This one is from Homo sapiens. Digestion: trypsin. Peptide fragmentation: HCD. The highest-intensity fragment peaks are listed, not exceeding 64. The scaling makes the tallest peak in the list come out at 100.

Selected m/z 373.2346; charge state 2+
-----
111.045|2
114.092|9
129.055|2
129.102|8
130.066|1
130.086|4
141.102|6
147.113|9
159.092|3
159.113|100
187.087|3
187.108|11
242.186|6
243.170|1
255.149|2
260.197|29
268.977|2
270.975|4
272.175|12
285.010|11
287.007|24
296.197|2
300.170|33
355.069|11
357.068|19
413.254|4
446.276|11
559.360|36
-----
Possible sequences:
1. SVLWLK, probability 0.95
Chemical formula: C37H60N8O8 | Calculated mass: 744.4534 Da | Share of listed intensity explained: 73% | Protein match: Secreted frizzled-related protein 2 (SFRP2, Q96HF1) | Location: 235-240 | Observed mass: 744.455 Da
Fragment ions: 147.113 is y1, 260.197 is y2, 446.276 is y3, 559.360 is y4, 187.108 is b2, 129.102 is y1-H2O, 130.086 is y1-NH3, 242.186 is y2-H2O, 243.170 is y2-NH3, 159.113 is a2, 272.175 is LW-CO internal, 300.170 is LW internal, 413.254 is LWL internal, 159.092 is W immonium